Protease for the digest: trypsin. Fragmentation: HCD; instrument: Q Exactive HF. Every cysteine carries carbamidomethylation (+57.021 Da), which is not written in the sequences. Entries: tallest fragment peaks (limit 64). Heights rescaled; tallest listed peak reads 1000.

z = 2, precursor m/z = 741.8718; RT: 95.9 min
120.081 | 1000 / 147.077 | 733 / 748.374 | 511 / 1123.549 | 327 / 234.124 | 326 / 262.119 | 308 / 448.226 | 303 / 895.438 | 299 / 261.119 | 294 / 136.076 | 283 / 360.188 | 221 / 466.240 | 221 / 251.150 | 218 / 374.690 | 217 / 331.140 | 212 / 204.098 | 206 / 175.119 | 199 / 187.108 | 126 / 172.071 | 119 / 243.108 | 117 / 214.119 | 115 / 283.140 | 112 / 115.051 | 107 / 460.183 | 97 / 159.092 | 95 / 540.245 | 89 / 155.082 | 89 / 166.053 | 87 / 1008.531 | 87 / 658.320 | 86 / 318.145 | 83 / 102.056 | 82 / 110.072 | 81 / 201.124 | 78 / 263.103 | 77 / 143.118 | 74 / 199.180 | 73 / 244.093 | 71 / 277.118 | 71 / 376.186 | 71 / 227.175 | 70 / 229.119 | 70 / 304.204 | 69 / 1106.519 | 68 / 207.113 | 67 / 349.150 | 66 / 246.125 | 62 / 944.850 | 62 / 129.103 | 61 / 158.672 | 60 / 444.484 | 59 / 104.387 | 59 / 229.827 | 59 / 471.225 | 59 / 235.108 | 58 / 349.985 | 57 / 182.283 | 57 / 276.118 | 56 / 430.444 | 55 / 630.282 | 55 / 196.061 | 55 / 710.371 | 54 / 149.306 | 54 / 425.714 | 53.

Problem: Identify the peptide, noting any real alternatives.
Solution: {"LHGGTPANFLDVGGGA": "firm, 99%"}

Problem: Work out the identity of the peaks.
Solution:
110.072  imm(H)
115.051  internal GG
120.081  imm(F)
147.077  y(2)
172.071  internal GGG
201.124  internal LD-28
204.098  y(3)
214.119  internal VGG
229.119  internal LD
234.124  internal NF-28
243.108  y(4)-18
251.150  b(2)
261.119  y(4)
262.119  internal NF
283.140  internal PAN
360.188  y(5)
374.690  b(8)^2
376.186  internal FLD
448.226  b(9)^2
466.240  b(5)
658.320  internal PANFLD
748.374  b(8)
895.438  b(9)
1008.531  b(10)
1106.519  b(11)-17
1123.549  b(11)

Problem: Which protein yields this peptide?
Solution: Succinate--CoA ligase [ADP-forming] subunit beta, mitochondrial (SUCLA2, Q9P2R7), residues 337 to 352.

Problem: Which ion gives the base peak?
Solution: The signal at m/z 120.081 is annotated imm(F): the immonium ion of phenylalanine.